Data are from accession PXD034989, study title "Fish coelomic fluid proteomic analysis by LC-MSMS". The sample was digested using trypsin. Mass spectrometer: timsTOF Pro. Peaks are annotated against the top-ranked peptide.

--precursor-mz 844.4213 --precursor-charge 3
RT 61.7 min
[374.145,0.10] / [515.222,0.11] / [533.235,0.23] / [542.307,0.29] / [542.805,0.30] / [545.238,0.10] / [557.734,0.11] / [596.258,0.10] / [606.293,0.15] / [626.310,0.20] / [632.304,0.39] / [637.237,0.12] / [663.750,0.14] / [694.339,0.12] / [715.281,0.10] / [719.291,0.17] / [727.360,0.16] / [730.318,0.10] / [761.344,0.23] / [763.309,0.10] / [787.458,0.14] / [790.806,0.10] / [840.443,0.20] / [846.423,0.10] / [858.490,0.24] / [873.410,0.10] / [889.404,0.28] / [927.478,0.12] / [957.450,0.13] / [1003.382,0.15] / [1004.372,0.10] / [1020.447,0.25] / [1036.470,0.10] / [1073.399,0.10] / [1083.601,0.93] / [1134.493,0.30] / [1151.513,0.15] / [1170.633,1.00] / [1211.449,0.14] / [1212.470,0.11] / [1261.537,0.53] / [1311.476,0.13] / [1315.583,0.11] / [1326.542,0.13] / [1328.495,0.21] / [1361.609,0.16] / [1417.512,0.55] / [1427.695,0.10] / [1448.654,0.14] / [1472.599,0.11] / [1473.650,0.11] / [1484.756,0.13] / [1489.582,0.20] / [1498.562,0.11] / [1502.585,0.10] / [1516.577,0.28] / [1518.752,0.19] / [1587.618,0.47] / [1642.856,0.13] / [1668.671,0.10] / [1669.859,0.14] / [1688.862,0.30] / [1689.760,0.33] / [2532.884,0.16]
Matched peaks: y7 = 787.458, y8 +A = 858.490, y10 +PQ = 1083.601, y10^2 = 542.307, y11 +S = 1170.633, y15 = 1642.856, b5 = 533.235, b6 +V = 632.304, b7 +E = 761.344, b8 +Q = 889.404, b9 +M = 1020.447, b10 +N = 1134.493, b12 +QV = 1361.609, b13 +S = 1448.654, b5-H2O = 515.222, internal QMN = 374.145, internal PQATEV = 626.310, y10^2 isotope = 542.805
Likeliest peptide: AVSQM[+15.9949]VEQMNQVSPQATEVTLPK [highly likely]
Modified residues: oxidation on M5
Chemical formula: C106H179N29O38S2
Calculated mass: 2530.2407 Da
Precursor mass error: +0.5 ppm
Bonds covered: 10 of 22
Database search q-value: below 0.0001
Order taken from the database: A1-M5, Q11-V12, P14-Q15, T17-K23